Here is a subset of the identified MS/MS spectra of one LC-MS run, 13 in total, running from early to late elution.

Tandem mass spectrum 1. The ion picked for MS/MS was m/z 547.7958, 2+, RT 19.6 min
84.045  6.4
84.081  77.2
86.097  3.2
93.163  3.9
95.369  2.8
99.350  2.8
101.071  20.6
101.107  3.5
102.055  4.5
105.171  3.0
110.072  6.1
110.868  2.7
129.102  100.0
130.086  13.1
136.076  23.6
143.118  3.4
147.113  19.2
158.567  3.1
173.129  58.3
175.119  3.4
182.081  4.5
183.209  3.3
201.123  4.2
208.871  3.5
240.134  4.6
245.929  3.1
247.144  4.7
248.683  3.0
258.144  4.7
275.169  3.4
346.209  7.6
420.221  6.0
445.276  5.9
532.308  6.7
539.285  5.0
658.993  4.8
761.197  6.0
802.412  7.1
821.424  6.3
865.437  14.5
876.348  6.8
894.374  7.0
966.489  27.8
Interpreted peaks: 147.11 y1 +K | 275.17 y2 +Q | 346.21 y3 +A | 445.28 y4 +V | 865.44 y7 +YQE | 966.49 y8 +T | 129.10 y1-H2O | 130.09 y1-NH3 | 258.14 y2-NH3 | 802.41 b7-H2O | 101.11 a1 | 539.29 prec-NH3^2 | 84.05 Imm-E-H2O | 84.08 Imm-K-NH3 | 101.07 Imm-Q | 102.06 Imm-E | 136.08 Imm-Y
Assignment: KTYQEVAQK
Match confidence: near certain, 99%
Not ruled out: -

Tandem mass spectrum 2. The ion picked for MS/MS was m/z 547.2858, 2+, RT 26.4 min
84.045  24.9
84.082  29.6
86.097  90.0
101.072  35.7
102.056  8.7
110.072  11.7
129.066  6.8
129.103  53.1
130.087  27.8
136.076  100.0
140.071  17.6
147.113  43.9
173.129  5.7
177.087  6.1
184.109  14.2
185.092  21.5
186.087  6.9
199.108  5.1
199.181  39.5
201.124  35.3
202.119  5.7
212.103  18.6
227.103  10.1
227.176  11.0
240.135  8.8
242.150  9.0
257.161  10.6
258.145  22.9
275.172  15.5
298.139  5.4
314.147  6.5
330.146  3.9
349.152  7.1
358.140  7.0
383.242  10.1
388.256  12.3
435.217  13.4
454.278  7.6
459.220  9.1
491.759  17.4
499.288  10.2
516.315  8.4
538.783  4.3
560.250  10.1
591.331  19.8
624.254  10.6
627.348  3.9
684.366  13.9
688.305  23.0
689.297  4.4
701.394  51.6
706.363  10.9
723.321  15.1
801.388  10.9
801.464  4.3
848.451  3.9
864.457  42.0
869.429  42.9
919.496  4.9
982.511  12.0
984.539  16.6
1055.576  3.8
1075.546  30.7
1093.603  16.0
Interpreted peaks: 147.11 y1 +K | 275.17 y2 +Q | 388.26 y3 +L | 516.32 y4 +Q | 701.39 y6 +GQ | 864.46 y7 +Y | 129.10 y1-H2O | 130.09 y1-NH3 | 257.16 y2-H2O | 258.15 y2-NH3 | 499.29 y4-NH3 | 627.35 y5-NH3 | 684.37 y6-NH3 | 212.10 b2-H2O | 560.25 b5-H2O | 688.31 b6-H2O | 801.39 b7-H2O | 101.07 a1 | 202.12 a2 | 186.09 int GQ | 242.15 int QL | 314.15 int GQQ | 349.15 int YGQ | 84.05 Imm-Q-NH3 | 84.08 Imm-K-NH3 | 86.10 Imm-L/I | 136.08 Imm-Y
Assignment: QTYGQQLQK
Match confidence: near certain, 99%
Not ruled out: -

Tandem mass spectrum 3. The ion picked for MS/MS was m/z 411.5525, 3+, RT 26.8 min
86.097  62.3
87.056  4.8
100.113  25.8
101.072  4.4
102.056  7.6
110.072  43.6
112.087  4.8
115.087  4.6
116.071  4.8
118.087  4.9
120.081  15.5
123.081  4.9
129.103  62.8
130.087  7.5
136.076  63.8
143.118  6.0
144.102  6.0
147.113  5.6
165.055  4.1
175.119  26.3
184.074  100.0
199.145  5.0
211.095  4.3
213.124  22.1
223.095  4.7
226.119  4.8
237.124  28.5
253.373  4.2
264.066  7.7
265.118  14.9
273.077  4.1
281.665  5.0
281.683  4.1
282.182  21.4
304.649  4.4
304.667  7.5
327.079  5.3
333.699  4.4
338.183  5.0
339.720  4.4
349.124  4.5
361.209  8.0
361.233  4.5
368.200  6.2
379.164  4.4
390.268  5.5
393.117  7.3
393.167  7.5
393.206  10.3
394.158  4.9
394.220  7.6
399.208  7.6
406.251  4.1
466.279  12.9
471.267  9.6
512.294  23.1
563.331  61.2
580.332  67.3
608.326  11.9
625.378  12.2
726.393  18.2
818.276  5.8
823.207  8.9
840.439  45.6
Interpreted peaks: 175.12 y1 +R | 338.18 y2 +Y | 466.28 y3 +K | 563.33 y4 +P | 726.39 y5 +Y | 840.44 y6 +N | 213.12 b2-NH3 | 379.16 int TYN | 87.06 Imm-N | 112.09 Imm-R-NH3 | 136.08 Imm-Y
Assignment: KTYNYPKYR
Match confidence: near certain, 99%
Not ruled out: -

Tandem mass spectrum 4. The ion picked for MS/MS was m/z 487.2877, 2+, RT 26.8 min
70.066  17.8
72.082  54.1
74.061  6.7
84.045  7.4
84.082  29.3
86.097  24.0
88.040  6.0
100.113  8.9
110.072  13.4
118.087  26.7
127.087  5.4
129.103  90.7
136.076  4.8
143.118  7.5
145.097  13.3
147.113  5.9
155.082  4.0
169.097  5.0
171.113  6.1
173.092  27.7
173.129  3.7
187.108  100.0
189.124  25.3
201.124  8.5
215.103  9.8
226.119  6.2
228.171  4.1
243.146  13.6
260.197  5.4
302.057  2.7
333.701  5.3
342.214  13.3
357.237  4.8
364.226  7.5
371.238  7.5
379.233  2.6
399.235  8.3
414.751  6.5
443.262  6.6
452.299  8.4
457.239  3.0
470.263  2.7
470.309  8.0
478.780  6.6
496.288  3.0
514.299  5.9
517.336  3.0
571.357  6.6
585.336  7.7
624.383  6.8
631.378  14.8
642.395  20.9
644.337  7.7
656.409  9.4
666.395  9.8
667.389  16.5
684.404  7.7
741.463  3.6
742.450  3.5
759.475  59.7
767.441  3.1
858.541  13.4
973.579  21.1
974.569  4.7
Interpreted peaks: 118.09 y1 +V | 189.12 y2 +A | 517.34 y5 +KVT | 631.38 y6 +N | 759.48 y7 +K | 858.54 y8 +V | 215.10 b2 +DV | 457.24 b4 +KN | 585.34 b5 +K | 684.40 b6 +V | 171.11 y2-H2O | 741.46 y7-H2O | 742.45 y7-NH3 | 371.24 y7-H2O^2 | 666.40 b6-H2O | 333.70 b6-H2O^2 | 767.44 b7-H2O | 88.04 a1 | 187.11 a2 | 656.41 a6 | 478.78 prec-NH3^2 | 145.10 int TA-CO | 155.08 int TA-H2O | 173.09 int TA | 173.13 int VT-CO | 201.12 int VT | 228.17 int VK | 243.15 int KN | 342.21 int VKN | 443.26 int NKVT | 470.31 int VKNK | 72.08 Imm-V | 74.06 Imm-T | 84.08 Imm-K-NH3
Assignment: DVKNKVTAV
Match confidence: near certain, 99%
Not ruled out: -

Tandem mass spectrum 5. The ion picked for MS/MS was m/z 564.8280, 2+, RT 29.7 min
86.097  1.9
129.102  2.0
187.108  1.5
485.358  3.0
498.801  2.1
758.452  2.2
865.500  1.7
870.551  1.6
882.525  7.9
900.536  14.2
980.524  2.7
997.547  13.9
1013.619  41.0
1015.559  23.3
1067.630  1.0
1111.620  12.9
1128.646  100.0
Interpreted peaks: 758.45 y6 | 1013.62 y8 +VR | 882.53 b7 | 997.55 b8 +D | 498.80 y8-NH3^2 | 865.50 b7-NH3 | 980.52 b8-NH3 | 187.11 a2 | 1128.65 prec | 86.10 Imm-L/I
Assignment: DVRKRVQDL
Match confidence: near certain, 99%
Not ruled out: -

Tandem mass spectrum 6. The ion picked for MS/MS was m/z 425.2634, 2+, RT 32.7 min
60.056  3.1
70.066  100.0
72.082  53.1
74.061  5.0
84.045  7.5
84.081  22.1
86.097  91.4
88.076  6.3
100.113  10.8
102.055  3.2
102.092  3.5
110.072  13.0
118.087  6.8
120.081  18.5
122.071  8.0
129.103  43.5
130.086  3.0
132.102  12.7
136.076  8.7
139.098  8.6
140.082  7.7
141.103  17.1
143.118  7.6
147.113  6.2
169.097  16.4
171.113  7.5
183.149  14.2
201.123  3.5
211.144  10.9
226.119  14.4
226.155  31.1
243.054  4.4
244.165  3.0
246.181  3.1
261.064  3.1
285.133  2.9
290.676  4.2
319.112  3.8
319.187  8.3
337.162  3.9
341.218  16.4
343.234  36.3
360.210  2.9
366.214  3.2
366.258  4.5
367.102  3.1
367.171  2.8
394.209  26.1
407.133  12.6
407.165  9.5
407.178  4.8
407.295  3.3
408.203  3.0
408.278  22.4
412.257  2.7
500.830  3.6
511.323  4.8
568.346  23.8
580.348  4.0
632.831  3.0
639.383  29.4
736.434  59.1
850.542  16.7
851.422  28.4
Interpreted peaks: 118.09 y1 +V | 246.18 y2 +K | 343.23 y3 +P | 511.32 y5 +PA | 568.35 y6 +G | 639.38 y7 +A | 736.43 y8 +P | 211.14 b2 +LP | 360.21 y8-NH3^2 | 183.15 a2 | 141.10 int PA-CO | 169.10 int PA | 226.12 int PAG | 226.16 int PK | 394.21 int PAGPA | 70.07 Imm-P | 72.08 Imm-V | 84.08 Imm-K-NH3 | 86.10 Imm-L/I
Assignment: LPAGPAPKV
Match confidence: near certain, 99%
Not ruled out: -

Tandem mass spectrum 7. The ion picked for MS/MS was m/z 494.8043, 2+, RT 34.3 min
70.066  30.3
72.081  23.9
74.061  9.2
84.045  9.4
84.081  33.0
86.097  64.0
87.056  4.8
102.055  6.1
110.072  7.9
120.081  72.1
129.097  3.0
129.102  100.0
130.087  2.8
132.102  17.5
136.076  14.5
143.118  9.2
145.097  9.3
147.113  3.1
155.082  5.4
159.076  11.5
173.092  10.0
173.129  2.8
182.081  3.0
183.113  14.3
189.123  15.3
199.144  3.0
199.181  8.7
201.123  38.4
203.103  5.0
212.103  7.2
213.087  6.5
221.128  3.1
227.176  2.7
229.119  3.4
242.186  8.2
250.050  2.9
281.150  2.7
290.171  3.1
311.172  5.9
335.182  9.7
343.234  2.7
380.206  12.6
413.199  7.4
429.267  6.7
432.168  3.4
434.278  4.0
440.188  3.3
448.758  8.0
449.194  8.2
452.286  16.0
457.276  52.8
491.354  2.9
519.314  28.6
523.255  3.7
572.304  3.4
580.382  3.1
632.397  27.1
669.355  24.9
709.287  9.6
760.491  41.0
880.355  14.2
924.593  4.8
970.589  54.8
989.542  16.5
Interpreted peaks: 132.10 y1 +L | 189.12 y2 +G | 290.17 y3 +T | 519.31 y5 +KT | 632.40 y6 +L | 760.49 y7 +K | 229.12 b2 +EV | 452.29 b4-H2O | 580.38 b5-H2O | 102.06 a1 | 201.12 a2 | 343.23 int LKT | 72.08 Imm-V | 74.06 Imm-T | 84.05 Imm-E-H2O | 84.08 Imm-K-NH3 | 86.10 Imm-L/I
Assignment: EVKLKTTGL
Match confidence: near certain, 99%
Not ruled out: -

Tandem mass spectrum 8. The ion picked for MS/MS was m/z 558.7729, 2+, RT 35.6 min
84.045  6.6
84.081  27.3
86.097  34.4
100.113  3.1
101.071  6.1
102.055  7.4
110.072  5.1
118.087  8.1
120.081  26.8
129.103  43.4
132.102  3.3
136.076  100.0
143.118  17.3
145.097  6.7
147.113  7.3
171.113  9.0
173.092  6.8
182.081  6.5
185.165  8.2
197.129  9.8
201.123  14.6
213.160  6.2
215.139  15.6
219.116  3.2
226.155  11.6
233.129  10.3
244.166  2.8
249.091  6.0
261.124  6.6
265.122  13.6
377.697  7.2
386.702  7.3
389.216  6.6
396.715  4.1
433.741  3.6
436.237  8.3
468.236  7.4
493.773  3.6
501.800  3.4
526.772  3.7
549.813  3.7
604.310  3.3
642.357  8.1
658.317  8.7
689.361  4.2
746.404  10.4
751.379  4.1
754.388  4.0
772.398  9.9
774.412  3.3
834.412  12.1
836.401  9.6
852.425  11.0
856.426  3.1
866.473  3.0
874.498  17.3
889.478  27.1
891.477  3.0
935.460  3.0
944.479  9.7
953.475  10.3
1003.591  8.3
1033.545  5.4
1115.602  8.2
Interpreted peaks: 118.09 y1 +V | 265.12 y2 +M(ox) | 856.43 y7 | 953.48 y8 +P | 261.12 b2 +YP | 389.22 b3 +K | 604.31 b5 +QS | 751.38 b6 +F | 852.43 b7 +T | 201.12 y2-CH4SO | 889.48 y8-CH4SO | 935.46 y8-H2O | 468.24 y8-H2O^2 | 834.41 b7-H2O | 233.13 a2 | 526.77 prec-CH4SO^2 | 689.36 int PKQSFT | 84.05 Imm-Q-NH3 | 84.08 Imm-K-NH3 | 101.07 Imm-Q | 120.08 Imm-F | 136.08 Imm-Y
Assignment: YPKQSFTM(ox)V
Match confidence: near certain, 99%
Not ruled out: -

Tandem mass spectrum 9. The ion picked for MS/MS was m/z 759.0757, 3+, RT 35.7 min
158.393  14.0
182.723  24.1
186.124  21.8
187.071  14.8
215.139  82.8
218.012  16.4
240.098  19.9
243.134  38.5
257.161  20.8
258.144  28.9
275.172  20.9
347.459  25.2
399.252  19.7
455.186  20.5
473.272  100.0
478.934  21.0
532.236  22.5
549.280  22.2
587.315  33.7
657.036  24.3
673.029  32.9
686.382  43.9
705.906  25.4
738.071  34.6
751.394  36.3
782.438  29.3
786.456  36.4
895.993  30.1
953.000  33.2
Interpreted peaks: 275.17 y2 +QK | 473.27 y4 +PT | 587.32 y5 +N | 686.38 y6 +V | 895.99 y16^2 | 243.13 b2 +IE | 257.16 y2-H2O | 258.14 y2-NH3 | 215.14 a2 | 186.12 int GK
Assignment: IEQNTKSPLFM(ox)GKVVNPTQK
Match confidence: very likely, 90%
Not ruled out: -

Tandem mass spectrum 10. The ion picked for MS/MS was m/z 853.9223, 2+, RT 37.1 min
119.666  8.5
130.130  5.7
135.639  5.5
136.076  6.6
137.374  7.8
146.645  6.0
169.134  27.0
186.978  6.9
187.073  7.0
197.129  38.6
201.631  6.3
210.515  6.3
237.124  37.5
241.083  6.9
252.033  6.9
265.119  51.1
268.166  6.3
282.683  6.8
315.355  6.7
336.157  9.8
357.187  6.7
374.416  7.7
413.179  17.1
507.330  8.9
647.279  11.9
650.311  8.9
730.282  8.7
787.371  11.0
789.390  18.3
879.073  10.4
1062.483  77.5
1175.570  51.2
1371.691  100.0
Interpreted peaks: 413.18 y3 +HEQ | 647.28 y5 +AY | 1062.48 y9 | 1175.57 y10 +I | 1371.69 y12 +PV | 265.12 b2 +TY | 336.16 b3 +A | 237.12 a2 | 169.13 int PV-CO | 197.13 int PV | 268.17 int APV | 136.08 Imm-Y
Assignment: TYAPVISAEKAYHEQ
Match confidence: very likely, 90%
Not ruled out: -

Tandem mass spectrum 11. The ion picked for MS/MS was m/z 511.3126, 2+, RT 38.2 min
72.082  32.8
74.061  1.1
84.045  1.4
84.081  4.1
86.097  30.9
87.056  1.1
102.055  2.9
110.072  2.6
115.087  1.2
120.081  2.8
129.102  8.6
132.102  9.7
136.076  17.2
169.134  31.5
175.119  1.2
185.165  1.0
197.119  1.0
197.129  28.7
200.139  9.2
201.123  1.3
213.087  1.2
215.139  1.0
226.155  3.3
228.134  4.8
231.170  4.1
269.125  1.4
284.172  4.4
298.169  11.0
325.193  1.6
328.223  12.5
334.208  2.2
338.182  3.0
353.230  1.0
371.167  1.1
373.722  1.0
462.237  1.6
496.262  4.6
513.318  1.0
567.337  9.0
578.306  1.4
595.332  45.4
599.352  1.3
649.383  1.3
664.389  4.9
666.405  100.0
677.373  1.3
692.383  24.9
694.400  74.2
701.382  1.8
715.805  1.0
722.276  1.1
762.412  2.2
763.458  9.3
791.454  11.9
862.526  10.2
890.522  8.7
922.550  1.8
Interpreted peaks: 132.10 y1 +I | 231.17 y2 +V | 328.22 y3 +P | 922.55 y8 | 197.13 b2 +VP | 353.23 b3 +R | 595.33 b5 +QN | 298.17 b5^2 | 694.40 b6 +V | 791.45 b7 +P | 890.52 b8 +V | 578.31 b5-NH3 | 677.37 b6-NH3 | 169.13 a2 | 567.34 a5 | 666.41 a6 | 763.46 a7 | 862.53 a8 | 496.26 int PRQN | 692.38 int PRQNVP | 72.08 Imm-V | 84.05 Imm-Q-NH3 | 86.10 Imm-L/I | 87.06 Imm-N
Assignment: VPRQNVPVI
Match confidence: near certain, 99%
Not ruled out: -

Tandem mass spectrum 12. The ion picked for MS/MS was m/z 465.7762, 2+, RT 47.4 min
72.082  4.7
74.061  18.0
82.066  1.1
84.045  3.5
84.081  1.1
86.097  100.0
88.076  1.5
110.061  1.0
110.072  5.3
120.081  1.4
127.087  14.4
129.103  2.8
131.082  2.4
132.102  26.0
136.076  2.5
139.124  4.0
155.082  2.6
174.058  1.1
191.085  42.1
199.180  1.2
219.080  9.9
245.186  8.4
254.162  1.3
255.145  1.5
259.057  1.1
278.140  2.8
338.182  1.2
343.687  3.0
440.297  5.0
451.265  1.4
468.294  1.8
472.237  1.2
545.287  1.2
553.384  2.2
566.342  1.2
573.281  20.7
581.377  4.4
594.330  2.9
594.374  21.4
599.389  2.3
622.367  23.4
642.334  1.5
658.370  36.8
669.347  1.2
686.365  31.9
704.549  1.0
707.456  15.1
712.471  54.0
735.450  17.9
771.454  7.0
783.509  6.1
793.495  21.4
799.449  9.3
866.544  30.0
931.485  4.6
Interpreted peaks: 132.10 y1 +L | 245.19 y2 +L | 712.47 y6 | 783.51 y7 +A | 219.08 b2 +M(ox)A | 472.24 b4 +PR | 573.28 b5 +T | 686.37 b6 +L | 343.69 b6^2 | 799.45 b7 +L | 155.08 b2-CH4SO | 278.14 b5-H2O^2 | 622.37 b6-CH4SO | 735.45 b7-CH4SO | 191.09 a2 | 545.29 a5 | 658.37 a6 | 771.45 a7 | 254.16 int PR | 468.29 int PRTL | 581.38 int PRTLL | 74.06 Imm-T | 86.10 Imm-L/I
Assignment: M(ox)APRTLLL
Match confidence: near certain, 99%
Not ruled out: -

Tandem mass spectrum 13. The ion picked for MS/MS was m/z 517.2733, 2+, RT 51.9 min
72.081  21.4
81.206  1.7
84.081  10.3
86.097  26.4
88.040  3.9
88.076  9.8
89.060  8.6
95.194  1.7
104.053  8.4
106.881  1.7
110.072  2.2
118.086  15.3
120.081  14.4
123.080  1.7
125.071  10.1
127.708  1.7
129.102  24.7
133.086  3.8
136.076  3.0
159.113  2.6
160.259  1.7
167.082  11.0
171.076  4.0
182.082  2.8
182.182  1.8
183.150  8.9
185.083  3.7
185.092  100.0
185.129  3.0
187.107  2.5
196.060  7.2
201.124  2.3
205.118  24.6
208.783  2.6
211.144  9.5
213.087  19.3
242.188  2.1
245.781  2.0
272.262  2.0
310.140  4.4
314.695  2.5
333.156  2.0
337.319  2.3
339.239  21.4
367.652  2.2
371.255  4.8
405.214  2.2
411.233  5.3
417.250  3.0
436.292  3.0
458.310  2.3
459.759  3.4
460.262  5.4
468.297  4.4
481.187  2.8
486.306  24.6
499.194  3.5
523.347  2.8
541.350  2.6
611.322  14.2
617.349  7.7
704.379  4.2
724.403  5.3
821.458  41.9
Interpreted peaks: 118.09 y1 +V | 205.12 y2 +S | 611.32 y5 +KFM | 724.40 y6 +L | 821.46 y7 +P | 411.23 y7^2 | 459.76 y8^2 +P | 213.09 b2 +DP | 310.14 b3 +P | 187.11 y2-H2O | 405.21 b4-H2O | 88.04 a1 | 185.09 a2 | 183.15 int PL-CO | 211.14 int PL | 242.19 int LK | 339.24 int PLK | 436.29 int PPLK | 486.31 int PLKF | 617.35 int PLKFM | 704.38 int PLKFMS | 72.08 Imm-V | 84.08 Imm-K-NH3 | 86.10 Imm-L/I | 104.05 Imm-M | 120.08 Imm-F
Assignment: DPPLKFMSV
Match confidence: near certain, 99%
Not ruled out: -

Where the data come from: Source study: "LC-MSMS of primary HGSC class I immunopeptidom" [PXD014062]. Sampled organism(s): Homo sapiens. Conditions of this sample: material: ovarian tumor tissue; clinical group: high-grade serous ovarian carcinoma; extract: MHC class I immunoprecipitated peptides (W6/32). The peptides were measured without protease digestion. Instrument = Q Exactive HF.